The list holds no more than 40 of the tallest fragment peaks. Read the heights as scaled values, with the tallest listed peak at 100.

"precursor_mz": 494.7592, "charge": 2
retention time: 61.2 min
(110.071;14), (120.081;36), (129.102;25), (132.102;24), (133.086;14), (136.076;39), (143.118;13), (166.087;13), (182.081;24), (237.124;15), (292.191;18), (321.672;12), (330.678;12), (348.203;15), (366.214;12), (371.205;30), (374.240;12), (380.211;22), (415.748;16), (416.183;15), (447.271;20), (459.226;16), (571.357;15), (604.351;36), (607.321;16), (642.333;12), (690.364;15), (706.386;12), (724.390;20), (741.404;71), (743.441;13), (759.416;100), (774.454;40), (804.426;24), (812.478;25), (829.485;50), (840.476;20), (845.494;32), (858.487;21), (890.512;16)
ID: GIHVAEVTY
Estimated probability: 0.90
Mods: none | Formula: C45H69N11O14 | Precursor mass error: +1.3 ppm | Backbone bonds with an ion: 3 of 8 | Source protein: Cytosolic iron-sulfur assembly component 3 (CIAO3, Q9H6Q4) | Position in protein: 333-341 | Taxon: Homo sapiens | Measured neutral mass: 987.504 Da
Matched peaks:
imm(Y)	136.08
y(1)	182.08
b(6)	607.32
imm(H)	110.07
a(2)	143.12
b(7)	706.39

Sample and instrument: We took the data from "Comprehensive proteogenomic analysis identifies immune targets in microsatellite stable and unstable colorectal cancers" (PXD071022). The sample analysed here came from Homo sapiens. Experimental condition: material: primary tumor tissue (colon); clinical group: colorectal adenocarcinoma; extract: HLA class I peptides (W6/32 immunoprecipitation). Protease: none. The mass spectrometer used for acquisition was Orbitrap Ascend.